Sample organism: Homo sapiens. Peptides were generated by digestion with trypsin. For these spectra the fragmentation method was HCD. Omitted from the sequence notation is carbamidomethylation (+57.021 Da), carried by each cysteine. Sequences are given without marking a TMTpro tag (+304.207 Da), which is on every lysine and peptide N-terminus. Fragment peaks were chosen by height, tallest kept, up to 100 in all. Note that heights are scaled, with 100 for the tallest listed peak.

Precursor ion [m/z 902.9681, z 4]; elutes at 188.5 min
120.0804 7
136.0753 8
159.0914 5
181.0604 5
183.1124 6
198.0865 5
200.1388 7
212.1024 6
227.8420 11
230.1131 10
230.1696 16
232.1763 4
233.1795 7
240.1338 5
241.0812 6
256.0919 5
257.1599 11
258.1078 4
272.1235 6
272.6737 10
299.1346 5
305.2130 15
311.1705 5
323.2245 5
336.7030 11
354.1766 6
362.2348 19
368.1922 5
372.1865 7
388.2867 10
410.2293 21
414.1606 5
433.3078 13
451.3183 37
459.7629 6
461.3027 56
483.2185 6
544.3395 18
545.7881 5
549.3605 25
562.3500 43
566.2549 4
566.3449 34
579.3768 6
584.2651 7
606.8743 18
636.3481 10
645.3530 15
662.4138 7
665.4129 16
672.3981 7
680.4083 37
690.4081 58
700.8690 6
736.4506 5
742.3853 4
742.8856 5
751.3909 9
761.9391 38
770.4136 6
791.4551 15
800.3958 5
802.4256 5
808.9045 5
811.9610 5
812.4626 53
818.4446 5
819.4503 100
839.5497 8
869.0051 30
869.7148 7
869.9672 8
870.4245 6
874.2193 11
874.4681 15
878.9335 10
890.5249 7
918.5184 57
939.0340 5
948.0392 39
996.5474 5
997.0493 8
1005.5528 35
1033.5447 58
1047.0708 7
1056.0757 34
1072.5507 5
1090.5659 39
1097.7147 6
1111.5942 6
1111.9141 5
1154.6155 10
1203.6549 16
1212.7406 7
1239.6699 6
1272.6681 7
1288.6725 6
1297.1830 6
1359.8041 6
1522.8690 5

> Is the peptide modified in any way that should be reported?
Yes. Modification(s): phosphorylation on S10.

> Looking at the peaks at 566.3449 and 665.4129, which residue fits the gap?
That is a gap of 99.0680, so it matches valine (V) (residue mass 99.0684).

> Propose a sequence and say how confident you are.
GVTQEVDGLS[Phospho]QTDGTLTYFDKVDK (prob. 0.95)

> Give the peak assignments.
b5 819.4503; b4 690.4081; b7 1033.5447; b6 918.5184; b2 461.3027; y8^2 812.4626; b3 562.3500; b8 1090.5659; y11^2 948.0392; y7^2 761.9391; y1 451.3183; y6^2 680.4083; y12^2 1005.5528; y2 566.3449; y13^2 1056.0757; y9^2 869.0051; y4^2 549.3605; b1 362.2348; b3-H2O 544.3395; y5^2 606.8743; b9 1203.6549; y3 665.4129; whole tag 305.2130; a5 791.4551; a2 433.3078; y15-H3PO4^2 1154.6155; int(TQ) 230.1131; y12-H2O^2 iso1 997.0493; imm Y 136.0753; y13-H2O^2 1047.0708; a4 662.4138; b10-H3PO4 1272.6681; imm F 120.0804; b4-H2O 672.3981; a6 890.5249; y5 1212.7406; int(VDG) 272.1235; y6 1359.8041; int(TQ-H2O) 212.1024; y17-H3PO4^2 1239.6699; y18-H3PO4^2 1297.1830; y4 1097.7147; y14-NH3^2 1111.5942; y11-H2O^2 939.0340; b5-NH3 802.4256; y7 1522.8690; b8-H2O 1072.5507; y12-H2O^2 996.5474; int(QE) 258.1078